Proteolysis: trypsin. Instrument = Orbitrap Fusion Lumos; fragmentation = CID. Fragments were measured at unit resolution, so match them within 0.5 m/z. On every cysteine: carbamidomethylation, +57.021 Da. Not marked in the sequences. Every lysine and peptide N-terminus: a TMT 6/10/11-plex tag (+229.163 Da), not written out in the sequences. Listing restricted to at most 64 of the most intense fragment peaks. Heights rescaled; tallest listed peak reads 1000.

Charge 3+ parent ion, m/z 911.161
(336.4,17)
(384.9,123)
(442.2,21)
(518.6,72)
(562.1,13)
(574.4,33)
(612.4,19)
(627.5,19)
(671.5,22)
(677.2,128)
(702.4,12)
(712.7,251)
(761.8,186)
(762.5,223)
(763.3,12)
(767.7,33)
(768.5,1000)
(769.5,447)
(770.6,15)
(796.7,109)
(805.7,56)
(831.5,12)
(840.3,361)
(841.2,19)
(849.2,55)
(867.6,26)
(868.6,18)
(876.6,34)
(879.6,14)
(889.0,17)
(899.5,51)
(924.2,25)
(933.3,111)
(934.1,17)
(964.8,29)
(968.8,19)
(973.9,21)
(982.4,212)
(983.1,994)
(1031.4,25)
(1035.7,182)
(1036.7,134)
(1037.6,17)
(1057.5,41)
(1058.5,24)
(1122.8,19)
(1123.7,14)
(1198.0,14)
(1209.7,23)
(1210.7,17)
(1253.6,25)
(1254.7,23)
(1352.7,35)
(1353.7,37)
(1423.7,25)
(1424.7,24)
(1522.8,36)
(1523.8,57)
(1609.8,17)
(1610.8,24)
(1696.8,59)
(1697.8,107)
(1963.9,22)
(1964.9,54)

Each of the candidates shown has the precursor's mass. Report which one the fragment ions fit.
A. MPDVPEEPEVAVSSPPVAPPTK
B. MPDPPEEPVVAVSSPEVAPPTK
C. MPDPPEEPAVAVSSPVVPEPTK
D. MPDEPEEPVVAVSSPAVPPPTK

D, peptide MPDEPEEPVVAVSSPAVPPPTK. The b and y ions that match come to 17 for A, 11 for B, 10 for C and 20 for D.

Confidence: 99%
Assigned peaks: [(768.5, "y5"), (769.5, "y5 isotope"), (840.3, "b14-H2O++"), (712.7, "b11++"), (982.4, "b17++"), (761.8, "b12++"), (1035.7, "y8"), (1036.7, "y8 isotope"), (677.2, "b10++"), (384.9, "y5++"), (933.3, "b16++"), (796.7, "b13-H2O++"), (518.6, "y8++"), (1696.8, "b14"), (849.2, "b14++"), (1057.5, "b7"), (1522.8, "b12"), (1352.7, "b10"), (574.4, "y3"), (867.6, "y6"), (1423.7, "b11"), (924.2, "b16-H2O++"), (1253.6, "b9"), (1424.7, "b11 isotope"), (1058.5, "b7 isotope"), (1254.7, "b9 isotope"), (1209.7, "y10"), (671.5, "y4"), (1963.9, "b17"), (868.6, "y6 isotope"), (1210.7, "y10 isotope"), (1609.8, "b13")]